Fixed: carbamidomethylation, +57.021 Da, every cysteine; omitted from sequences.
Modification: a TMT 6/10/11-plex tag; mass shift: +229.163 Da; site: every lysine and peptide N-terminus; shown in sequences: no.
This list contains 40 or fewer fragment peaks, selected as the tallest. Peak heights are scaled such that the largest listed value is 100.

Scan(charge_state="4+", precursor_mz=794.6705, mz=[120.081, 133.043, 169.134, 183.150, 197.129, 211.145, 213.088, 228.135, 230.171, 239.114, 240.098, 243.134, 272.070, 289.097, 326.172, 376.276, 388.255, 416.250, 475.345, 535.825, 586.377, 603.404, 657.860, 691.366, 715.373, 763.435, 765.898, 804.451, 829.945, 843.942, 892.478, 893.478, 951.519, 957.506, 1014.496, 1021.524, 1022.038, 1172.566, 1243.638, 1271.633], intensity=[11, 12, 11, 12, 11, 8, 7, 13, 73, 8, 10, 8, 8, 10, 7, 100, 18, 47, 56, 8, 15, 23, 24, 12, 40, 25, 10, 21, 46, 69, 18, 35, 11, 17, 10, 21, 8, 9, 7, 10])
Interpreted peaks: 376.276 [y1], 475.345 [y2], 603.404 [y3], 763.435 [y4], 892.478 [y5], 1021.524 [y6], 416.250 [b1], 535.825 [b5++], 657.860 [b7++], 715.373 [b8++], 765.898 [b9++], 843.942 [b11++], 893.478 [b12++], 957.506 [b13++], 586.377 [y3-NH3], 388.255 [a1], 228.135 [internal VQ], 243.134 [internal LE], 289.097 [internal CQ], 133.043 [imm C(cam)], 230.171 [tag ion]
Call: WPAEKEN(+0.98)DTGVVQQLEECQVK [0.99]
PTMs: deamidation on N7
Calculated monoisotopic mass: 3174.6476 Da
Protein match: Ectonucleoside triphosphate diphosphohydrolase 1 (Entpd1, P55772)
Location: 67-87
Taxon: Mus musculus
Measured neutral mass: 3174.653 Da
Order taken from the database: P2-K5, E6-N7, G10-V11, Q14-L15

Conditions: The analysed material came from Mus musculus.